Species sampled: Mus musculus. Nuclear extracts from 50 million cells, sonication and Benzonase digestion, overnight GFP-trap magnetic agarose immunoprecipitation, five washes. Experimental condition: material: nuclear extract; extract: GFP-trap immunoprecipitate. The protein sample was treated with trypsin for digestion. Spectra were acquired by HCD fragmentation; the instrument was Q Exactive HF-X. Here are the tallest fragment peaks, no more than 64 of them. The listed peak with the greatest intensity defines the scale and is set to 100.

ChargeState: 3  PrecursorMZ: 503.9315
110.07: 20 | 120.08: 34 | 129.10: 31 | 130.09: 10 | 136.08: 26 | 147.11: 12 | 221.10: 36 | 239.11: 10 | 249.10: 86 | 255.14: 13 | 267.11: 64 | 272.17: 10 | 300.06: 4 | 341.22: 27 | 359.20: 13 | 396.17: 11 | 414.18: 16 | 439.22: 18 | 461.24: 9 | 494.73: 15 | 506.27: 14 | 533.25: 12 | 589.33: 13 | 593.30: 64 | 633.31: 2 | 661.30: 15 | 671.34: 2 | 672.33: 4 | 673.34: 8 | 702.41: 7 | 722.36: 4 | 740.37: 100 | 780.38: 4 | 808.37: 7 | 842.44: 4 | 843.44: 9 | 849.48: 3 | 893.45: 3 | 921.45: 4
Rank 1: RDFNQFIKANEK (confidence 99%)
Precursor mass error: -0.6 ppm
Neutral mass: 1508.773 Da
Matched peaks: imm. F 120.08, y1-H2O 129.10, y1-NH3 130.09, y1 147.11, y4 461.24, b4 533.25, y5 589.33, a5 633.31, b5 661.30, y6 702.41, b6 808.37, y7 849.48, b7 921.45
Looks chimeric with: EHFSFSPR (2+), giving b2 267.11, y2 272.17, y3 359.20, b3 414.18, y4 506.27, y5 593.30, y6 740.37